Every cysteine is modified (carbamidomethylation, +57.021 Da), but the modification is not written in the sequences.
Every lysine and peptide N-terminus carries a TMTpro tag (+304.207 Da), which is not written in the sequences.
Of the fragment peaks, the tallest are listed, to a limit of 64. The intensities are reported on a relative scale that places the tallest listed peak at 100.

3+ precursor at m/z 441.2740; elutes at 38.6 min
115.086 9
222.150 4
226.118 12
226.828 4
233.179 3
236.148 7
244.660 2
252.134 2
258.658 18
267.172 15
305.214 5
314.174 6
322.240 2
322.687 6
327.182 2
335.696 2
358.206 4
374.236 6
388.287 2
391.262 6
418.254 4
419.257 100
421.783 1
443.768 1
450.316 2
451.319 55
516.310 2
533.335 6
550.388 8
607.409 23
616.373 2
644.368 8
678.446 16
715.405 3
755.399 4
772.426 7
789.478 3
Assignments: 451.319 y1 +K; 550.388 y2 +V; 607.409 y3 +G; 678.446 y4 +A; 419.257 b1 +N; 516.310 b2 +P; 644.368 b3 +Q; 715.405 b4 +A; 772.426 b5 +G; 789.478 y5-17; 443.768 y6-17^2; 755.399 b5-17; 391.262 a1; 616.373 a3; 226.118 PQ internal; 305.214 whole tag
Possible identities:
1) NPQAGVK 0.99
Modified residues: only the fixed ones; Molecular formula: C46[13C]14H102N12[15N]4O16; Monoisotopic mass: 1320.8011 Da; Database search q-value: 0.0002; Precursor neutral mass: 1320.800 Da; Order taken from the database: none

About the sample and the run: Digestion was done with trypsin. Tandem mass spectra were obtained on Orbitrap Fusion Lumos.